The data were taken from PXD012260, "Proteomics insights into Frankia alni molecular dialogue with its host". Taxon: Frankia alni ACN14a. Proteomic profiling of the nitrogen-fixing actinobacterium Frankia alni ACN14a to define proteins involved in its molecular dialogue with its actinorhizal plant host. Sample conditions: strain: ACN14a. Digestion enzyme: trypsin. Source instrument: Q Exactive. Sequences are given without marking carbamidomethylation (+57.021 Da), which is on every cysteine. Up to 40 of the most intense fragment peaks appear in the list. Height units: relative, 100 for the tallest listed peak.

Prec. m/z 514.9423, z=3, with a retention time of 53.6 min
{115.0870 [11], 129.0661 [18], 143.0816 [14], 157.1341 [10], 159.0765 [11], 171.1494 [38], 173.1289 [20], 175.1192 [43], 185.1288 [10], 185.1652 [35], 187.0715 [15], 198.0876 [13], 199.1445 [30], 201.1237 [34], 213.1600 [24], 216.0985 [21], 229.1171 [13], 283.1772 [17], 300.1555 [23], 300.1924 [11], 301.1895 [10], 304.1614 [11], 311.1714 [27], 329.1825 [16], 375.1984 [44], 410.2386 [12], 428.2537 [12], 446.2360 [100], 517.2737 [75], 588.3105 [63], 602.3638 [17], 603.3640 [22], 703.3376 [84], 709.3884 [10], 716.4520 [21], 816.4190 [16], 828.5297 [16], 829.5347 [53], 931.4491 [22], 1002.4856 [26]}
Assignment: GASIVLADIDAAAAER (99%)
Modifications: none
Formula: C65H111N19O24
Matched intensity: 80%
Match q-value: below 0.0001
Source protein: Short chain dehydrogenase/reductase (FRAAL4034, Q0RIJ2)
Location: 40-55
Measured neutral mass: 1541.805 Da
Fragment matches:
115.0870 AA-CO internal
129.0661 b2
143.0816 AA internal
157.1341 LA-CO internal
159.0765 AS internal
173.1289 SI-CO internal
175.1192 y1
185.1288 LA internal
185.1652 IV-CO internal
187.0715 AD internal
198.0876 b3-H2O
201.1237 SI internal
213.1600 IV internal
216.0985 b3
229.1171 DI internal
300.1555 LAD internal
300.1924 SIV internal
301.1895 a4
304.1614 y2
311.1714 b4-H2O
329.1825 b4
375.1984 y3
410.2386 b5-H2O
428.2537 b5
446.2360 y4
517.2737 y5
588.3105 y6
703.3376 y7
709.3884 b8-H2O
816.4190 y8
931.4491 y9
1002.4856 y10